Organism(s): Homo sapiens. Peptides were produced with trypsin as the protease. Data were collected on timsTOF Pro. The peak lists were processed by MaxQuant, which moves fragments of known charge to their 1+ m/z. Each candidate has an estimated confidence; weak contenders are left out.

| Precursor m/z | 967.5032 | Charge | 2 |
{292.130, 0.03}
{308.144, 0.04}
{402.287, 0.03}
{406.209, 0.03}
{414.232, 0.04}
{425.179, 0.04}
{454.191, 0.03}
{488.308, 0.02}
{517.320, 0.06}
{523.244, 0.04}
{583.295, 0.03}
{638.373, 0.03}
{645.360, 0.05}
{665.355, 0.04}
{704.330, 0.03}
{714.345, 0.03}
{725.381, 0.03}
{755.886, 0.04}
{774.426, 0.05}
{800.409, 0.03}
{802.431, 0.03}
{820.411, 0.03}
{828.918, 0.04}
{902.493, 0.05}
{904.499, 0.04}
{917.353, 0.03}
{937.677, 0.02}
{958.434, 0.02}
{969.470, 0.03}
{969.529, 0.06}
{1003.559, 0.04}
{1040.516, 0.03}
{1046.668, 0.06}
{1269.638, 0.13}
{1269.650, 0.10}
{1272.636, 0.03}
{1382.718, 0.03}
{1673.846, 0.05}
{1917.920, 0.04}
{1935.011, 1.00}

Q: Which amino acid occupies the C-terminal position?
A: It is arginine (R).

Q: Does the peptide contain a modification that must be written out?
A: Negative.

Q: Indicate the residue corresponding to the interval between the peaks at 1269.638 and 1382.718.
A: The interval measures 113.080 and matches leucine or isoleucine (L/I), residue mass 113.084.

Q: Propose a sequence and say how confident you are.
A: FLYQLHETEKEDLIR
Probability: 0.99

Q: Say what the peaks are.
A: 1269.638 y10, 774.426 a6, 902.493 y7, 645.360 y5, 1673.846 y13, 665.355 b5, 1003.559 y8, 828.918 y13-NH3++, 755.886 y12++, 802.431 b6, 1382.718 y11, 406.209 b3-H2O, 1272.636 b10-NH3

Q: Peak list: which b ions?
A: b5 and b6.

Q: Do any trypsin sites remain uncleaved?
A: Uncut after K10; total 1.

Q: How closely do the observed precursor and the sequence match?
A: Compared with the calculated m/z (967.5045), the error amounts to -1.4 ppm.